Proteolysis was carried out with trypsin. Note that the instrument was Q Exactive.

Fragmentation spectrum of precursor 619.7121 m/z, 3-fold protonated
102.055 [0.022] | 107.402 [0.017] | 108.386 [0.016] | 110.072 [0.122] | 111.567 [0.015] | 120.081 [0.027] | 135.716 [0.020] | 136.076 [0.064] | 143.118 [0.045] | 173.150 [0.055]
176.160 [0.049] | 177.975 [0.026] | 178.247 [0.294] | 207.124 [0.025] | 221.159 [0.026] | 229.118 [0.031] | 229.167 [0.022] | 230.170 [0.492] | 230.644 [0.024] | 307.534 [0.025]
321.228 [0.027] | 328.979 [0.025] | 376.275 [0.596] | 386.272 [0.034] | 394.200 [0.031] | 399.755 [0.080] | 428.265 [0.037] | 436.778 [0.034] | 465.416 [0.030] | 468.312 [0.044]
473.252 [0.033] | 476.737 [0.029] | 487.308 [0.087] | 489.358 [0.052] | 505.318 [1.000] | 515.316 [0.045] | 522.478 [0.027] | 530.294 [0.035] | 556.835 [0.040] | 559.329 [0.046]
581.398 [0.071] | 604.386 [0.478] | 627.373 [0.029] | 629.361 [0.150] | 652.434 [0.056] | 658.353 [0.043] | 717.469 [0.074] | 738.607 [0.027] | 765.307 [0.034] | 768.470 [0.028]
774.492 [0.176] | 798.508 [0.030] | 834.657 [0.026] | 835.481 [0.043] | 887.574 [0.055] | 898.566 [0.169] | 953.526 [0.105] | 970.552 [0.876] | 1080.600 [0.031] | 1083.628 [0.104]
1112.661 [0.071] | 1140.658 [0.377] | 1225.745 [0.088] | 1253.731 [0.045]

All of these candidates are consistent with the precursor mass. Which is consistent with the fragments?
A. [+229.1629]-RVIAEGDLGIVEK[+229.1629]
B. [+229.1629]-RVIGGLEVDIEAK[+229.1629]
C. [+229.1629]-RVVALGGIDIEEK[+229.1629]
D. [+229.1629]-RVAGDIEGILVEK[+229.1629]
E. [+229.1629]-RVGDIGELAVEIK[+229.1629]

A fits best. b and y ions that find a matching peak: 15 for A, 2 for B, 3 for C, 10 for D and 5 for E.

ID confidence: very strong, 99%
Annotation: y1+ at 376.275; y2+ at 505.318; y3+ at 604.386; y4+ at 717.469; y5+ at 774.492; y6+ at 887.574; b1+ at 386.272; b5+ at 798.508; b5++ at 399.755; b6++ at 428.265; b7+ at 970.552; b8+ at 1083.628; b9+ at 1140.658; b10+ at 1253.731; b10++ at 627.373; y2-H2O+ at 487.308; b2-NH3+ at 468.312; b3-NH3+ at 581.398; b4-NH3+ at 652.434; b7-NH3+ at 953.526; a9+ at 1112.661; a10+ at 1225.745; int DL at 229.118; imm. E at 102.055; whole tag at 230.170